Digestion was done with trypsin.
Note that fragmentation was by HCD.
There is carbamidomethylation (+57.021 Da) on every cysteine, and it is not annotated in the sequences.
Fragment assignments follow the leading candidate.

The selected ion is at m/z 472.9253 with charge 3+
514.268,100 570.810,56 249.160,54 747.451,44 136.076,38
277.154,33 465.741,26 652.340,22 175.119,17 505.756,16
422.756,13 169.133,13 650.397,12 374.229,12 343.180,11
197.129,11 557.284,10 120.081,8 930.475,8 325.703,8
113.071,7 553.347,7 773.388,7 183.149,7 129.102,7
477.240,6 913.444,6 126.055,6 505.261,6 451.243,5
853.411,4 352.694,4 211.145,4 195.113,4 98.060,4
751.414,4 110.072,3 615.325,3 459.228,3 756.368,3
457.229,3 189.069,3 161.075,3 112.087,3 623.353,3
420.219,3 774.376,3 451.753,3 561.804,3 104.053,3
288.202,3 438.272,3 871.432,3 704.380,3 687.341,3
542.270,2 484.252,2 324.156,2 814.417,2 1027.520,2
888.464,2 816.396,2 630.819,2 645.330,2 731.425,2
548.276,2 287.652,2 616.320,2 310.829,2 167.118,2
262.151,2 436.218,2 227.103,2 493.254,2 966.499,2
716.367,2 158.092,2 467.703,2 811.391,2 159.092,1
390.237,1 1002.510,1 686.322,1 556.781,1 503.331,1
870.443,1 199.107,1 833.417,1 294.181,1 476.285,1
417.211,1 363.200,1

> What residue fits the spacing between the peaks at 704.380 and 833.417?
The peaks are 129.037 apart, matching glutamate (E) with residue mass 129.043.

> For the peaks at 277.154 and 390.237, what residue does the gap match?
The gap equals 113.083 and corresponds to leucine or isoleucine (L/I), which has a residue mass of 113.084.

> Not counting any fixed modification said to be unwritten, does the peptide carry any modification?
No, none.

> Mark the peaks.
mz,ion
175.119,y(1)
704.380,y(6)
352.694,y(6) 2+
833.417,y(7)
417.211,y(7) 2+
930.475,y(8)
465.741,y(8) 2+
1027.520,y(9)
514.268,y(9) 2+
343.180,y(9) 3+
570.810,y(10) 2+
652.340,y(11) 2+
277.154,b(2)
390.237,b(3)
158.092,y(1)-NH3
616.320,y(5)-NH3
816.396,y(7)-NH3
913.444,y(8)-NH3
457.229,y(8)-NH3 2+
505.261,y(9)-H2O 2+
505.756,y(9)-NH3 2+
561.804,y(10)-H2O 2+
249.160,a(2)
167.118,int. PP-CO
183.149,int. LP-CO
195.113,int. PP
199.107,int. PE-CO
211.145,int. LP
227.103,int. PE
324.156,int. PPE
459.228,int. SSQR
112.087,Imm-R-NH3
136.076,Imm-Y

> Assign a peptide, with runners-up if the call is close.
IYLPPEASSQRR
Estimated confidence: firm